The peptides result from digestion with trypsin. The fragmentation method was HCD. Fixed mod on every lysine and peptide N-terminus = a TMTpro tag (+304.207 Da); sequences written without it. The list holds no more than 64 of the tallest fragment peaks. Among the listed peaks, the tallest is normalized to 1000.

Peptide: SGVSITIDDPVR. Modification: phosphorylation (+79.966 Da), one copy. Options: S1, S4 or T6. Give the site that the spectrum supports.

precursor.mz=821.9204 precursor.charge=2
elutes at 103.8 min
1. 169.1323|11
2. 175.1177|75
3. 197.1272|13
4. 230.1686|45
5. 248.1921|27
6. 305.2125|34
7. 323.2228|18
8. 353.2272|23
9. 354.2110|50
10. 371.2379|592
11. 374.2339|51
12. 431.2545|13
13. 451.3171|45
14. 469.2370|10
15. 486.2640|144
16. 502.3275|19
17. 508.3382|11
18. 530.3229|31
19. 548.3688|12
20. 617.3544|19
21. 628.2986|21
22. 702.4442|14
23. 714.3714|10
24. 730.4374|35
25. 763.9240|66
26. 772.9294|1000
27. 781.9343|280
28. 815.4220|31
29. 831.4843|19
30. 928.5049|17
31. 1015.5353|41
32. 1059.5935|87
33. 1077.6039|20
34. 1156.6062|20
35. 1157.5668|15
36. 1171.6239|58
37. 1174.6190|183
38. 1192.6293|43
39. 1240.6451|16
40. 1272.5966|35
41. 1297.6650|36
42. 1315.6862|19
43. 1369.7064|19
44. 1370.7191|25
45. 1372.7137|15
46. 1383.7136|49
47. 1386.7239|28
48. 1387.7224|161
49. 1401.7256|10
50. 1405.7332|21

b3 at 628.2986, y9 at 1015.5353 and y11 at 1171.6239 can be explained by S1 but not by S4. When tested against y7 at 815.4220, y9 at 1015.5353 and y11 at 1171.6239, the placement at S1 holds and the placement at T6 does not. It sits on S1: S[Phospho]GVSITIDDPVR.

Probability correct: 99%
Assignments:
int. PV-CO	169.1323
y1	175.1177
int. PV	197.1272
intact tag	305.2125
y3-H2O	353.2272
y3-NH3	354.2110
y3	371.2379
b2-H3PO4	431.2545
y4-NH3	469.2370
y4	486.2640
b3-H3PO4	530.3229
b4-H3PO4	617.3544
b3	628.2986
y6	714.3714
b5-H3PO4	730.4374
prec-H3PO4 2+	772.9294
y7	815.4220
b6-H3PO4	831.4843
y8	928.5049
y9	1015.5353
b8-H3PO4	1059.5935
b8	1157.5668
y11	1171.6239
b9-H3PO4	1174.6190
b9	1272.5966